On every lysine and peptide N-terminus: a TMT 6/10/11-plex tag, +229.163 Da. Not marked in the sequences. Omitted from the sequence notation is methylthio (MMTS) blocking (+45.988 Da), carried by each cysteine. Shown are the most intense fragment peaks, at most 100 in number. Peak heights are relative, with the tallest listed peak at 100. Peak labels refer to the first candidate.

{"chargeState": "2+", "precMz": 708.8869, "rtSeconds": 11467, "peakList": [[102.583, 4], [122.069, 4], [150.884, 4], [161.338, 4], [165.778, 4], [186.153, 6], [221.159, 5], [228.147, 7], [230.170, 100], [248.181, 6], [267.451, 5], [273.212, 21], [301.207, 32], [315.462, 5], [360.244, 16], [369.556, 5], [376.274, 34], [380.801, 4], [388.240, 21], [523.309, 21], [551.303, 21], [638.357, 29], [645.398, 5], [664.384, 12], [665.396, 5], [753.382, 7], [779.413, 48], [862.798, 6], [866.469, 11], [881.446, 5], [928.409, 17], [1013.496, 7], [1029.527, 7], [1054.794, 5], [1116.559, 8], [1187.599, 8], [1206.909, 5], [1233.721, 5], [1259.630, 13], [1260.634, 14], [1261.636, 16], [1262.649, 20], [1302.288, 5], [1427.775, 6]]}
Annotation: 230.170 [whole tag], 273.212 [a1], 301.207 [b1], 360.244 [a2], 376.274 [y1], 388.240 [b2], 523.309 [a3], 551.303 [b3], 638.357 [y3], 664.384 [b4], 753.382 [y4], 779.413 [b5], 866.469 [y5], 928.409 [b6], 1029.527 [y6], 1116.559 [y7]
Rank 1: ASYLDCIK (confidence 0.99)
Chemical formula: C57[13C]8H107N11[15N]2O17S2; Monoisotopic mass: 1415.7558 Da; Bonds covered: 7 of 7; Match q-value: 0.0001

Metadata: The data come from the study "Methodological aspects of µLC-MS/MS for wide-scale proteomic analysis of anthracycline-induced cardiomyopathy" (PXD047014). The sample was sourced from Oryctolagus cuniculus. LV myocardium lysed in SDC/urea, TCEP/MMTS, acetone precipitation, Lys-C/trypsin digestion, TMT 10-plex labelling and pooling, high-pH reversed-phase fractionation, microflow (HALO C18, 1 mm) or nanoflow LC on Q Exactive Plus, positive mode MS2. The protein sample was treated with trypsin for digestion. Fragmentation = HCD.